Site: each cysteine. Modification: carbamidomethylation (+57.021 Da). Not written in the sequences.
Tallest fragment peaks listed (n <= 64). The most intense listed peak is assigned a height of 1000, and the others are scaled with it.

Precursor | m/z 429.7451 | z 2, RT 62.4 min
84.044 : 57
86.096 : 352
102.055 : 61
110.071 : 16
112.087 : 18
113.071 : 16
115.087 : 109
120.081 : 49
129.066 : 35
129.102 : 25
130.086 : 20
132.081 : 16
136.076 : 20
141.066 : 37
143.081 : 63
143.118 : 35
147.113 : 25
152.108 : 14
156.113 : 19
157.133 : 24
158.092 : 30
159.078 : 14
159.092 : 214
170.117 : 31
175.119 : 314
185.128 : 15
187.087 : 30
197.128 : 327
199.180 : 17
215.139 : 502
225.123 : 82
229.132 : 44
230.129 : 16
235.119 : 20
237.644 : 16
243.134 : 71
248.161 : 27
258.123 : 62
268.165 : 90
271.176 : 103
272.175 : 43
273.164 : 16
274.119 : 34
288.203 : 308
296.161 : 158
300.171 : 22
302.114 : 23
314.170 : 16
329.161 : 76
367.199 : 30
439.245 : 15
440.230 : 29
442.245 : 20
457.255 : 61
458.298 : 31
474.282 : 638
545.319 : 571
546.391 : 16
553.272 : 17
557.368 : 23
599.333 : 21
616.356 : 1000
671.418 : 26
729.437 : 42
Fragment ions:
- y1, 175.119
- y2, 288.203
- y3, 474.282
- y4, 545.319
- y4^2+, 273.164
- y5, 616.356
- y6, 729.437
- b2, 243.134
- b3, 314.170
- y1-NH3, 158.092
- y2-NH3, 271.176
- y3-NH3, 457.255
- y5-NH3, 599.333
- y5-NH3^2+, 300.171
- b2-H2O, 225.123
- b3-H2O, 296.161
- b4-H2O, 367.199
- b5-H2O, 553.272
- a1, 102.055
- a2, 215.139
- int AA-CO, 115.087
- int AA, 143.081
- int LA-CO, 157.133
- int LA, 185.128
- int AW-CO, 230.129
- int AW, 258.123
- int AAW, 329.161
- int LAAW, 442.245
- immonium E-H2O, 84.044
- immonium L/I, 86.096
- immonium R-NH3, 112.087
- immonium W, 159.092
Call: ELAAWLR (secure)
Chemical formula: C40H63N11O10; Calculated mass: 857.4759 Da; Intensity explained: 81%; Backbone bonds with an ion: 6 of 6; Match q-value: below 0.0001; Observed mass: 857.476 Da

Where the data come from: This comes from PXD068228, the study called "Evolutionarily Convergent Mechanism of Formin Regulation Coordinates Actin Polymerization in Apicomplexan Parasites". In terms of species, the sample is from Toxoplasma gondii ME49. Sample details: strain: ME49; extract: in-gel tryptic digest. enzyme=trypsin. The peptides were measured on Orbitrap Eclipse.